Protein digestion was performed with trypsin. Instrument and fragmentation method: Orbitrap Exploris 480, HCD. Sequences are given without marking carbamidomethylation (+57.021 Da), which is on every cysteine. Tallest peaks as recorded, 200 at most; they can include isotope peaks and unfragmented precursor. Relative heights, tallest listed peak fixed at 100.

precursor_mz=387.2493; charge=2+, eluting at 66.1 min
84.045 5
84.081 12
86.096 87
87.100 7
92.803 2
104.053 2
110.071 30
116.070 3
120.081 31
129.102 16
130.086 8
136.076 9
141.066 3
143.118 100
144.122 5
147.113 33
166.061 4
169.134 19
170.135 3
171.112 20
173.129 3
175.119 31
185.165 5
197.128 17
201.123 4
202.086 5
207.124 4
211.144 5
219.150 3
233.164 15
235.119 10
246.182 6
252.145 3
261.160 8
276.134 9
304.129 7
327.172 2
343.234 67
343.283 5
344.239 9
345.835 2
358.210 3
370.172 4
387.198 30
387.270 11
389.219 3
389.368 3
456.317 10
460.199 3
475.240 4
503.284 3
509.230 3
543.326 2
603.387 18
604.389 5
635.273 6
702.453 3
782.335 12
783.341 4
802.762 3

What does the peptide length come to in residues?
It contains 7 residues.

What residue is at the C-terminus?
Lysine, K.

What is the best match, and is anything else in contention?
AVFLPVK, secure, 99%

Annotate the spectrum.
147.113 [y1+], 246.182 [y2+], 343.234 [y3+], 456.317 [y4+], 603.387 [y5+], 702.453 [y6+], 171.112 [b2+], 129.102 [y1-H2O+], 130.086 [y1-NH3+], 143.118 [a2+], 169.134 [int(PV-CO)], 197.128 [int(PV)], 211.144 [int(LP)], 233.164 [int(FL-CO)], 261.160 [int(FL)], 358.210 [int(FLP)], 84.081 [imm(K-NH3)], 86.096 [imm(L/I)], 120.081 [imm(F)], 87.100 [imm(L/I) iso1], 144.122 [a2+ iso1], 170.135 [int(PV-CO) iso1], 344.239 [y3+ iso1], 604.389 [y5+ iso1]

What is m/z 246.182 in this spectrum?
The signal at m/z 246.182 corresponds to y2+, namely the last 2 residues (VK), charge 1+.